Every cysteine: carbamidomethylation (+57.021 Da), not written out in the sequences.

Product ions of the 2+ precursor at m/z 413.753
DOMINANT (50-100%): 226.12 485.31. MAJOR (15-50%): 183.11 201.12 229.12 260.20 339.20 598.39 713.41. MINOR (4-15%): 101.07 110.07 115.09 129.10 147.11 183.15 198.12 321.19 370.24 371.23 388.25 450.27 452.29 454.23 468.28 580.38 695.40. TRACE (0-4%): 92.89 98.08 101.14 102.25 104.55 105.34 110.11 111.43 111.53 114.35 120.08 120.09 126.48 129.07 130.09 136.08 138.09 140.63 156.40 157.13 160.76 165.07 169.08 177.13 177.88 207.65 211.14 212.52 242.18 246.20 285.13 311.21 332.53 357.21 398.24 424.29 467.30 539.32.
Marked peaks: y_1 = 147.11, y_2 = 260.20, y_3 = 388.25, y_4 = 485.31, y_5 = 598.39, y_6 = 713.41, y_6++ = 357.21, b_2 = 229.12, y_1-H2O = 129.10, y_1-NH3 = 130.09, y_2-H2O = 242.18, y_3-H2O = 370.24, y_3-NH3 = 371.23, y_4-H2O = 467.30, y_4-NH3 = 468.28, y_6-H2O = 695.40, a_2 = 201.12, internal LP-CO = 183.15, internal PQ-CO = 198.12, internal LP = 211.14, internal PQ = 226.12, internal LPQ = 339.20, internal LPQL = 452.29, internal DLPQ = 454.23, imm(Q) = 101.07
Proposed peptide: IDLPQLK (99%)
Calculated monoisotopic mass: 825.4960 Da
Share of listed intensity explained: 81%
Backbone bonds with an ion: 6 of 6
Measured neutral mass: 825.491 Da

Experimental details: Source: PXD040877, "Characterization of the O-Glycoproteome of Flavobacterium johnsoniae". The sample was sourced from Flavobacterium johnsoniae UW101. Recorded for this sample: strain: UW101; material: soluble fraction; extract: SDS-PAGE gel bands, trypsin digest. Digestion protease: trypsin. Instrument for these spectra: Orbitrap Fusion Lumos.